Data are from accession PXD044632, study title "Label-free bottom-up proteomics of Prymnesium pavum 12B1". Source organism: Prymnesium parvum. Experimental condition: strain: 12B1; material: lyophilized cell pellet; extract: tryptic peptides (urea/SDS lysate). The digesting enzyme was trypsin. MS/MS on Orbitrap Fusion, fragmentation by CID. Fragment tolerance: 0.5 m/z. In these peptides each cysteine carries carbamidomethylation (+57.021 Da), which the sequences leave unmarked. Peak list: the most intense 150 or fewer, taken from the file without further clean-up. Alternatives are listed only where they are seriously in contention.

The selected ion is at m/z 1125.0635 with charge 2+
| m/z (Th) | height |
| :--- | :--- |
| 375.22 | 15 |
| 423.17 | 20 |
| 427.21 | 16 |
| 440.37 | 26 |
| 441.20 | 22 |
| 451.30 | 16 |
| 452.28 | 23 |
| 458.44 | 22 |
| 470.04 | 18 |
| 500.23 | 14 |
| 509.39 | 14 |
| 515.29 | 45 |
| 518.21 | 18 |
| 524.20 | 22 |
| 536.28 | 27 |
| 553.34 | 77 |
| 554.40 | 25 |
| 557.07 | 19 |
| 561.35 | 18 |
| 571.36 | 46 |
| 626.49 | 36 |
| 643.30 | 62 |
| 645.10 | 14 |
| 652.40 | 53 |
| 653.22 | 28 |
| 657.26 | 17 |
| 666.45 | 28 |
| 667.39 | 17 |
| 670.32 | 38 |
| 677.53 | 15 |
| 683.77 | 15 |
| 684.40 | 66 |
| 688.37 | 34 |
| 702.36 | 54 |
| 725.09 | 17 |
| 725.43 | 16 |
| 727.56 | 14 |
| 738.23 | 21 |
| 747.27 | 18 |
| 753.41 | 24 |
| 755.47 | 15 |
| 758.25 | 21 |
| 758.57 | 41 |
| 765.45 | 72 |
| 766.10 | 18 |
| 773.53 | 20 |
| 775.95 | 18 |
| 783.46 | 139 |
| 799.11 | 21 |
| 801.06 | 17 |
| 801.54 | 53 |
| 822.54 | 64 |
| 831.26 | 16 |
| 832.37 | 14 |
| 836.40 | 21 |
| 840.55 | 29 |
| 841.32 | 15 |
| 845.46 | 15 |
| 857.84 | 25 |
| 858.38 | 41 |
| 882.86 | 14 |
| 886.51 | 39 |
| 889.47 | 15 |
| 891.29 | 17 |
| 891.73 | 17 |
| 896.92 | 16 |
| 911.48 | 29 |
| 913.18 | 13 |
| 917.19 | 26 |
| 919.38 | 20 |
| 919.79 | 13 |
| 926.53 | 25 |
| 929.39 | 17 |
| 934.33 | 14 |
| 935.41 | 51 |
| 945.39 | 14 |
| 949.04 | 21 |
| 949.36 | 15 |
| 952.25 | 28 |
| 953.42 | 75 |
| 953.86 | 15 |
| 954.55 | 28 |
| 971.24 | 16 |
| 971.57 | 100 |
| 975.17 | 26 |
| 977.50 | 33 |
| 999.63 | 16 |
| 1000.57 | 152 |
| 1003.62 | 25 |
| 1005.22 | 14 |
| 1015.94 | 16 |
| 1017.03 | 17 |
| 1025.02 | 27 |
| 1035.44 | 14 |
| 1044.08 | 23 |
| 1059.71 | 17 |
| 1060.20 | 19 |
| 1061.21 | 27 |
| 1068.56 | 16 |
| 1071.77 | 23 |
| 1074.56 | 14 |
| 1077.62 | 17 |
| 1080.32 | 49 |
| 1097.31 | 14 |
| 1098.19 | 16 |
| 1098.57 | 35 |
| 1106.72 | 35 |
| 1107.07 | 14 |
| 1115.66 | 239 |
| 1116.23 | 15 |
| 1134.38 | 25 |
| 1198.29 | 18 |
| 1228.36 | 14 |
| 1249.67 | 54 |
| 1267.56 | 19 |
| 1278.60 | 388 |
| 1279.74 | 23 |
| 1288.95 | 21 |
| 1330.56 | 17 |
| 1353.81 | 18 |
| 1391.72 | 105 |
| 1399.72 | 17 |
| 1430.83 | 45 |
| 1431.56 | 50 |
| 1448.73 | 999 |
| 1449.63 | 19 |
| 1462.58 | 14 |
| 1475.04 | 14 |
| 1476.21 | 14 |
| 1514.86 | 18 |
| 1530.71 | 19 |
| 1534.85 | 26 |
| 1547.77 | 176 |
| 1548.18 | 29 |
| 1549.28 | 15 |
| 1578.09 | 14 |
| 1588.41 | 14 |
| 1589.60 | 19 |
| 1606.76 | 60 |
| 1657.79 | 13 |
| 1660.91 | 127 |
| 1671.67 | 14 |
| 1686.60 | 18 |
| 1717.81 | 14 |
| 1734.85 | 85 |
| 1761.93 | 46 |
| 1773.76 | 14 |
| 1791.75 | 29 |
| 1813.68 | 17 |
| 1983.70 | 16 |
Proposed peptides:
#1 LSTGETLVGLYDNQDQGPITK: 99%
Elemental formula: C97H157N25O36; Explained intensity: 57%; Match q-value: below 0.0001; Protein match: Uncharacterized protein (AB1Y20_002485, A0AB34JAR8); Protein positions: 618-638; Observed mass: 2248.112 Da; Order not fixed by the main ion series: L1-S2, T3-E5, P18-K21
Labelled peaks:
y4-H2O 440.37
y4 458.44
y5 515.29
b6-H2O 571.36
y6 643.30
b7-H2O 684.40
b7 702.36
y7 758.57
a8 773.53
b8-H2O 783.46
b8 801.54
b9-H2O 840.55
b9 858.38
y8 886.51
b10 971.57
y9 1000.57
y19(2+) 1025.02
y10-NH3 1098.57
a11 1106.72
y10 1115.66
b12 1249.67
y11 1278.60
y11+i 1279.74
y12 1391.72
y13 1448.73
y13+i 1449.63
y14 1547.77
b15 1606.76
y15 1660.91
b16 1734.85
y16 1761.93
b17 1791.75